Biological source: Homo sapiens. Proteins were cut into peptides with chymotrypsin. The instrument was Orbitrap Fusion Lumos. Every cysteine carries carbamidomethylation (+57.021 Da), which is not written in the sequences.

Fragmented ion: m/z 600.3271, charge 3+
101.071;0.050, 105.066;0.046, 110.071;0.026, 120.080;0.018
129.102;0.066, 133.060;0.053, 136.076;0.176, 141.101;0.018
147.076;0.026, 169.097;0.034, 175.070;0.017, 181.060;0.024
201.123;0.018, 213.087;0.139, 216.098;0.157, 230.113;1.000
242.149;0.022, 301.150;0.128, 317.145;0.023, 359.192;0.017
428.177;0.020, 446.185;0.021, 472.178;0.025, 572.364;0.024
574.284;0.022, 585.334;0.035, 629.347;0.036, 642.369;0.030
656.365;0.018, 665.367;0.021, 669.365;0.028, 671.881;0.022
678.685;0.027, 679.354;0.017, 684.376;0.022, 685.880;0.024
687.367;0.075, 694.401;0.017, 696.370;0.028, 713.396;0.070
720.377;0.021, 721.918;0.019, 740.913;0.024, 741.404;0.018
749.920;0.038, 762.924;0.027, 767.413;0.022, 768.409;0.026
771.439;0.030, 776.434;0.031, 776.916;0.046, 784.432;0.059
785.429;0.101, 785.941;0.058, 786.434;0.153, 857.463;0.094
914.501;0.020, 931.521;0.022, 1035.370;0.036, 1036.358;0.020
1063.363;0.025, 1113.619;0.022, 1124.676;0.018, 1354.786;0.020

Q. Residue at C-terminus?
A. Asparagine (N).

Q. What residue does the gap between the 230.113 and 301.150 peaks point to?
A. For a gap of 71.037, the match is alanine (A), with residue mass 71.037.

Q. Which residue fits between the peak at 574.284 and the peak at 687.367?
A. Gap 113.083: leucine or isoleucine (L/I), residue mass 113.084.

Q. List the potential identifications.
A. SQTEKLVAGKSQIQAPN, 0.99

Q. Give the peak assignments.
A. 101.071 Q immonium | 133.060 y1 | 141.101 internal AP-28 | 169.097 internal AP | 213.087 y2-17 | 216.098 b2 | 230.113 y2 | 242.149 internal QI | 301.150 y3 | 317.145 b3 | 359.192 internal TEK | 428.177 b4-18 | 446.185 b4 | 574.284 b5 | 629.347 b12^2+ | 669.365 b6-18 | 685.880 b13^2+ | 687.367 b6 | 740.913 b14-18^2+ | 741.404 b14-17^2+ | 749.920 b14^2+ | 776.434 b15-18^2+ | 776.916 b15-17^2+ | 785.429 b15^2+ | 786.434 b7 | 857.463 b8 | 914.501 b9

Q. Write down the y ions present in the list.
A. y1, y2 and y3.

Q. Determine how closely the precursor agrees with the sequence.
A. The calculated m/z equals 600.3268; accordingly, the error equals +0.6 ppm.

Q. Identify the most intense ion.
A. m/z 230.113 is identified as y2, representing the last 2 residues (PN), charge 1+.

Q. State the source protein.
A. Semenogelin-1 (SEMG1, P04279), residues 376 to 392.